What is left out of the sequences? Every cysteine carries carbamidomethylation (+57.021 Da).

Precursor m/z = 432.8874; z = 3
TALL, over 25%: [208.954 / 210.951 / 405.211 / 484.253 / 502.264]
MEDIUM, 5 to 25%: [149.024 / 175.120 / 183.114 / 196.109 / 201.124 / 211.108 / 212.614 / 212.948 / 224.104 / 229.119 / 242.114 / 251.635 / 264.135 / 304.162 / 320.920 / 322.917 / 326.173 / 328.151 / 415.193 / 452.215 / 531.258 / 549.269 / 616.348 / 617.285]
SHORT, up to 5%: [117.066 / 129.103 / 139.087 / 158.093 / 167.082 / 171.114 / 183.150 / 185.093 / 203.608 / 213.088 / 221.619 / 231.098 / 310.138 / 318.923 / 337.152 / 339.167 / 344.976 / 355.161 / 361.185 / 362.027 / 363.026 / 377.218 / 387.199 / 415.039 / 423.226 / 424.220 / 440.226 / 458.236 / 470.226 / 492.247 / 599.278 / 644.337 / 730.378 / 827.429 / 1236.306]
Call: EVGSPPLDPTER
ID confidence: 99%
Formula: C55H89N15O21
Calculated mass: 1295.6357 Da
Mass error: +3.6 ppm
Measured neutral mass: 1295.640 Da
Order taken from the database: E1-V2, G3-P5
Fragment assignments: 175.12: y1+; 304.16: y2+; 405.21: y3+; 502.26: y4+; 251.64: y4++; 617.29: y5+; 730.38: y6+; 827.43: y7+; 229.12: b2+; 470.23: b5+; 158.09: y1-NH3+; 387.20: y3-H2O+; 484.25: y4-H2O+; 599.28: y5-H2O+; 211.11: b2-H2O+; 355.16: b4-H2O+; 452.22: b5-H2O+; 549.27: b6-H2O+; 201.12: a2+; 167.08: SP-H2O internal; 185.09: SP internal; 213.09: DP internal; 224.10: GSP-H2O internal; 231.10: TE internal; 242.11: GSP internal; 326.17: PLD internal; 328.15: PTE internal; 339.17: GSPP internal; 423.23: PPLD internal

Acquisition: Sample origin: Homo sapiens. Proteolysis was carried out with trypsin. Peptides were fragmented with HCD.